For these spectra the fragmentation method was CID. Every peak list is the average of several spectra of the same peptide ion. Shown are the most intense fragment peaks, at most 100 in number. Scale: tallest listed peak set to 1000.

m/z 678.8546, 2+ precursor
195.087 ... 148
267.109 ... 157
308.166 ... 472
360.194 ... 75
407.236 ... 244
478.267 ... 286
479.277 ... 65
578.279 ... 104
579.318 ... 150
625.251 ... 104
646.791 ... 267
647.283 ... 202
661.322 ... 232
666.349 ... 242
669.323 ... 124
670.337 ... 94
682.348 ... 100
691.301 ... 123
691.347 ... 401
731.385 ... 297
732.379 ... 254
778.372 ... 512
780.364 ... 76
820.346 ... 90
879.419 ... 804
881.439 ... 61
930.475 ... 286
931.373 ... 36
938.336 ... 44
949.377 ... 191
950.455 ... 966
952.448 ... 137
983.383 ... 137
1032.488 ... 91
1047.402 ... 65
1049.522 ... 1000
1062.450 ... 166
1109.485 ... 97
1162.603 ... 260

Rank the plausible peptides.
GHIVATSPSFANR
Reliability: 0.99
Other contenders: -

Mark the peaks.
- y3, 360.194
- y6, 691.347
- y7, 778.372
- y8, 879.419
- y9, 950.455
- y10, 1049.522
- y11, 1162.603
- b2, 195.087
- b3, 308.166
- b4, 407.236
- b5, 478.267
- b6, 579.318
- b7, 666.349
- y10-NH3, 1032.488
- parent-NH3²⁺, 670.337
- b5 M+1, 479.277

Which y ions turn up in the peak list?
y3, y6, y7, y8, y9, y10 and y11.

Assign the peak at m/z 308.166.
The peak at m/z 308.166 belongs to b3, i.e. the first 3 residues (GHI), charge 1+.

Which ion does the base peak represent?
m/z 1049.522: y10, the last 10 residues (VATSPSFANR), charge 1+.

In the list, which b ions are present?
b2, b3, b4, b5, b6 and b7.